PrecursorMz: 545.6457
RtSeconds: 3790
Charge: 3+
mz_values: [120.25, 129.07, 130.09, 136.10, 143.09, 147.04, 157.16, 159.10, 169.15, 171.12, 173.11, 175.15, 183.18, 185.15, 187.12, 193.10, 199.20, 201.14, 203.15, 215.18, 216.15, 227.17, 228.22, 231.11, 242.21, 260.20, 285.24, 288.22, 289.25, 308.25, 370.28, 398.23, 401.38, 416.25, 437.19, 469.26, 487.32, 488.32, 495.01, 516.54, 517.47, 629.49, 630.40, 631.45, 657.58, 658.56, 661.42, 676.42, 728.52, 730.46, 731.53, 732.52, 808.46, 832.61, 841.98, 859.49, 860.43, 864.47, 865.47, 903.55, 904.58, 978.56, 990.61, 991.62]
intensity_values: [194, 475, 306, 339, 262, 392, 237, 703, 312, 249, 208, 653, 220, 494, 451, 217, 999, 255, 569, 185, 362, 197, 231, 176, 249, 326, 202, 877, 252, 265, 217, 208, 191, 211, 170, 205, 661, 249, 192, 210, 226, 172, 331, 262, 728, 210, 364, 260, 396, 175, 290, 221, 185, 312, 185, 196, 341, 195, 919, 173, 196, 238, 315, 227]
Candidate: TNIGHLEAAAGIAGVIK - 90%
Molecular formula: C72H123N21O22; Taxon: Mycolicibacterium smegmatis; Measured neutral mass: 1633.915 Da; Order not fixed by the main ion series: T1-N2, I3-A9, G11-I12, G14-V15
Peak assignments: 657.58 is y(7); 487.32 is y(5); 129.07 is y(1)-18; 728.52 is y(8); 147.04 is y(1); 216.15 is b(2); 260.20 is y(2); 242.21 is y(2)-18; 488.32 is y(5) M+1; 978.56 is b(10); 416.25 is y(4); 658.56 is y(7) M+1

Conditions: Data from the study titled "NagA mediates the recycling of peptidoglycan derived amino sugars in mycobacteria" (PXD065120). Source organism: Mycolicibacterium smegmatis. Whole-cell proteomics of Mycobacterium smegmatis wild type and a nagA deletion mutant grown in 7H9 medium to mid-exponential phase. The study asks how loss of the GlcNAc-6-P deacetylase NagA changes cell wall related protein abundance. Sample details: material: whole cells; medium: Middlebrook 7H9; time: mid-exponential phase (OD600 0.8); genotype: wild type. The sample was digested using trypsin. Instrument = Orbitrap Fusion. MS2 resolution: low (0.5 m/z tolerance).